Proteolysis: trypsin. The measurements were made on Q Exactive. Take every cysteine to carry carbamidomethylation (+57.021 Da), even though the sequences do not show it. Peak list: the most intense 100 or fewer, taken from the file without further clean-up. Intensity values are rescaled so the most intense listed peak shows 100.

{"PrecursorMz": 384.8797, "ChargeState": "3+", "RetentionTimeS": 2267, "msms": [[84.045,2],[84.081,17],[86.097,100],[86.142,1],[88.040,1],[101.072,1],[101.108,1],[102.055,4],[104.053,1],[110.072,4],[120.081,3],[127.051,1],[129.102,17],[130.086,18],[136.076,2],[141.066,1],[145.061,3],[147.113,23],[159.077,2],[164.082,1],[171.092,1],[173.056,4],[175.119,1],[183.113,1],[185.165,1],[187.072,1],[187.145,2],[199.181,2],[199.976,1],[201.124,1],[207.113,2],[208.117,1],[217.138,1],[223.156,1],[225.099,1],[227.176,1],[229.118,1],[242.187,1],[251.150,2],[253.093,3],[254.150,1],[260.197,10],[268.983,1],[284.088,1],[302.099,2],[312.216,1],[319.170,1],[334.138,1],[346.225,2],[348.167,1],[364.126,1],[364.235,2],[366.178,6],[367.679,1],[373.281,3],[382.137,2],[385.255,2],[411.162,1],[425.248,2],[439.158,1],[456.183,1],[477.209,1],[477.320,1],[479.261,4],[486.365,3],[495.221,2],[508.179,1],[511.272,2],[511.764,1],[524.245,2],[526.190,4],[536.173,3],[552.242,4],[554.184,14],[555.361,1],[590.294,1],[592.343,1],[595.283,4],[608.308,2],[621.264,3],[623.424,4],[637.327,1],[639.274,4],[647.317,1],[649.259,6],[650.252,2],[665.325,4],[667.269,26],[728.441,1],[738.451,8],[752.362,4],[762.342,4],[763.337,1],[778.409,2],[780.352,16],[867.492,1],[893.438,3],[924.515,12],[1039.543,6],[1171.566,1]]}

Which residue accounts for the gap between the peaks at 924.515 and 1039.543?
The spacing comes out at 115.028. That corresponds to aspartate (D), residue mass 115.027.

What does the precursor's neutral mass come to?
(m/z − 1.00728) × 3 = 1151.617 Da.

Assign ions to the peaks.
84.045 imm E-H2O | 84.081 imm K-NH3 | 86.097 imm L/I | 88.040 imm D | 101.108 imm K | 102.055 imm E | 110.072 imm H | 129.102 y1-H2O | 130.086 y1-NH3 | 145.061 DG-CO internal | 147.113 y1 | 159.077 GE-CO internal | 173.056 DG internal | 187.072 GE internal | 187.145 y3²⁺ | 199.181 LI-CO internal | 201.124 a2 | 223.156 HL-CO internal | 225.099 DH-CO internal | 227.176 LI internal | 229.118 b2 | 242.187 y2-H2O | 251.150 HL internal | 253.093 DH internal | 260.197 y2 | 284.088 DGE-H2O internal | 302.099 DGE internal | 312.216 y5²⁺ | 334.138 b6²⁺ | 364.126 EDH-H2O internal | 364.235 HLI internal | 366.178 DHL internal | 373.281 y3 | 382.137 EDH internal | 425.248 y7-H2O²⁺ | 439.158 GEDH internal | 477.320 HLIL internal | 479.261 DHLI internal | 486.365 y4 | 495.221 EDHL internal | 511.272 y9-H2O²⁺ | 511.764 y9-NH3²⁺ | 623.424 y5 | 639.274 a6 | 649.259 b6-H2O | 667.269 b6 | 738.451 y6 | 752.362 a7 | 762.342 b7-H2O | 780.352 b7 | 867.492 y7 | 893.438 b8 | 924.515 y8 | 1039.543 y9

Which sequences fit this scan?
IDGEDHLILK
How sure: near certain, 99%